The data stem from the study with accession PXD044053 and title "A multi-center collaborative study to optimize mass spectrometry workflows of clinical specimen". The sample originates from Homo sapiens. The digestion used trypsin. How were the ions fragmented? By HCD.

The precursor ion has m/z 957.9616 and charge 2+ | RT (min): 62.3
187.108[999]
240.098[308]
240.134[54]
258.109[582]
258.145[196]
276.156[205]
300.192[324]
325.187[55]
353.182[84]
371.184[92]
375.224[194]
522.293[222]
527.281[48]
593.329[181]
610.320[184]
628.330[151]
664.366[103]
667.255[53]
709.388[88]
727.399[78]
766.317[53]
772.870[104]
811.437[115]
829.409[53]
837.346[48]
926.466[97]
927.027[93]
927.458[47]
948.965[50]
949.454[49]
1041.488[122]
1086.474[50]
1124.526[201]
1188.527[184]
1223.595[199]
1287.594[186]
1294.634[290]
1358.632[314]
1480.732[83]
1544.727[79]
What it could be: {"EQLK[Carboxymethyl]AVM[Oxidation]DDFAAFVEK": "75%"}
Precursor neutral mass: 1913.909 Da
Labelled peaks: 258.109 = b2, 300.192 = int LK[Carboxymethyl], 1358.632 = y12, 240.098 = b2-H2O, 1294.634 = y12-CH4SO, 522.293 = y4, 276.156 = y2, 1124.526 = y10-CH4SO, 1223.595 = y11-CH4SO, 258.145 = y2-H2O, 375.224 = y3, 1287.594 = y11, 1188.527 = y10, 610.320 = b5-H2O, 593.329 = y5, 628.330 = b5, 1041.488 = y9, 811.437 = y7, 772.870 = y13²⁺, 664.366 = y6, 926.466 = y8, 709.388 = b6-H2O, 353.182 = b3-H2O, 1480.732 = y13-CH4SO, 1544.727 = y13, 727.399 = b6, 829.409 = y14²⁺, 948.965 = precursor-H2O²⁺, 1086.474 = b9-H2O, 949.454 = precursor-NH3²⁺